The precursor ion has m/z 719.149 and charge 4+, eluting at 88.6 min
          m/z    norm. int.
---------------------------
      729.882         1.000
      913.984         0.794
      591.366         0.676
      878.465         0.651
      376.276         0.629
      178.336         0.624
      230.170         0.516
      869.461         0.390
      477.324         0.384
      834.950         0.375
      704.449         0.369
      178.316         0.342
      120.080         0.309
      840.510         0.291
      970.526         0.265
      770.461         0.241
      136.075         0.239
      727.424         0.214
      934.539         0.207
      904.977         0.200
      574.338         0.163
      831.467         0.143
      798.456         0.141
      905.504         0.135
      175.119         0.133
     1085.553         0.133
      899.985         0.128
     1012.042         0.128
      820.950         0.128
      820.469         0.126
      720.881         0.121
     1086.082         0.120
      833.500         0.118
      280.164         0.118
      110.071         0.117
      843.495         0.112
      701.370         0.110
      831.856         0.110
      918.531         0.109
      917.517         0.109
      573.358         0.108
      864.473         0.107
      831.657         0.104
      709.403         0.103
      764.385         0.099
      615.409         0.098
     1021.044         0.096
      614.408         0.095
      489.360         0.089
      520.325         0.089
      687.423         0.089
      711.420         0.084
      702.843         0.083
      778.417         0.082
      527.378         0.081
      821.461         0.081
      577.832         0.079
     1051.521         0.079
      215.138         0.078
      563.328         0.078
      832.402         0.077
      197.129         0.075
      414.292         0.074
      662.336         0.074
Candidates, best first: {"(+229.16)-ALIQDIRDC(+57.02)SGPLSALTELNTK(+229.16)": 0.99}
Matched intensity: 61% | Bond coverage: 15 of 21 | Neutral mass: 2872.567 Da | Stretches of unproven order: A1-L2, Q4-D5, I6-R7, D8-S10, P12-L13
Matched peaks: 197.129 (int LT-H2O), 215.138 (int LT), 230.170 (intact tag), 376.276 (y(1)), 414.292 (b(2)), 477.324 (y(2)), 520.325 (b(7)++), 527.378 (b(3)), 573.358 (y(3)-H2O), 574.338 (y(3)-NH3), 591.366 (y(3)), 687.423 (y(4)-NH3), 701.370 (b(10)++), 704.449 (y(4)), 720.881 (b(11)-H2O++), 729.882 (b(11)++), 770.461 (b(5)), 833.500 (y(5)), 834.950 (b(13)++), 869.461 (b(14)-H2O++), 878.465 (b(14)++), 904.977 (b(15)-H2O++), 913.984 (b(15)++), 917.517 (y(6)-NH3), 934.539 (y(6)), 970.526 (b(16)++), 1012.042 (b(17)-H2O++), 1021.044 (b(17)++)

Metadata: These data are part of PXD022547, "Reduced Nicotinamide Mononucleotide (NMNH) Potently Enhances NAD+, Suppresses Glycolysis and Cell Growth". Organism: Homo sapiens. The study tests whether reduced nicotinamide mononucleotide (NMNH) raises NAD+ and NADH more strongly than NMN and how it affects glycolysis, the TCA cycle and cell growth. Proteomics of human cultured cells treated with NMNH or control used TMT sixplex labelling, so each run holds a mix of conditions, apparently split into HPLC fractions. Conditions of this sample: material: cultured cells. Protein digestion was performed with trypsin. Recorded with HCD fragmentation (instrument: Orbitrap Fusion Lumos).